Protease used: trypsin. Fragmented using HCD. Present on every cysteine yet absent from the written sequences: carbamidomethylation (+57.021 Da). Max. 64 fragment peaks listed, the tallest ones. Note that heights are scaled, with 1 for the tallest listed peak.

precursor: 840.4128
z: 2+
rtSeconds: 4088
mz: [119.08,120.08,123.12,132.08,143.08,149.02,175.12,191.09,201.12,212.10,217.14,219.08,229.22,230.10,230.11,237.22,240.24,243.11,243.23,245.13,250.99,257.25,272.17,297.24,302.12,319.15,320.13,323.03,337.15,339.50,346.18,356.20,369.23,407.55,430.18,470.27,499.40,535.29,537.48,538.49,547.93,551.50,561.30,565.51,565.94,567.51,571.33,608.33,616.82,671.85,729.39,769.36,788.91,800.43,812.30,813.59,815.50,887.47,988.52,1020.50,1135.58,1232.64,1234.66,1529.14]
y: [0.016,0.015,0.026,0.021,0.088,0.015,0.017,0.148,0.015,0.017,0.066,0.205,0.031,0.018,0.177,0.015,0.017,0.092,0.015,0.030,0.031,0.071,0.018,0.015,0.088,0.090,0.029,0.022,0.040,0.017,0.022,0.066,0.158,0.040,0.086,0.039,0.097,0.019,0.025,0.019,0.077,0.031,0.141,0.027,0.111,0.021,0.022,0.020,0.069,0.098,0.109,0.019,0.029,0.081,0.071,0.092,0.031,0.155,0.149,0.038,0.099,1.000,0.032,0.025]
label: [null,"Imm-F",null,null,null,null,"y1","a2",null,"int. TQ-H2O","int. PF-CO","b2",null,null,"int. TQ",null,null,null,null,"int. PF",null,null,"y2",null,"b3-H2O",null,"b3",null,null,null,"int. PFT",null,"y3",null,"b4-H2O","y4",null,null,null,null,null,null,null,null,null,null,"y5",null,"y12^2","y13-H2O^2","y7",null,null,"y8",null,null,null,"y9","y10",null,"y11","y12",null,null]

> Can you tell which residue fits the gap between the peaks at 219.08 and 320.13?
The separation is 101.05, consistent with threonine (T) at residue mass 101.05.

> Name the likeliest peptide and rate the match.
SMTQPFTSASATTPPR
P(correct): 99%

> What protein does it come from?
Ly6/PLAUR domain-containing protein 5 (LYPD5, Q6UWN5), residues 217 to 232.

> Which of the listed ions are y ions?
y1, y2, y3, y4, y5, y7, y8, y9, y10, y11 and y12.

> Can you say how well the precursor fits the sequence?
Referenced to the computed m/z of 840.4065, the error is +7.5 ppm.

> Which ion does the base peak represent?
m/z 1232.64 corresponds to y12, i.e. the last 12 residues (PFTSASATTPPR), charge 1+.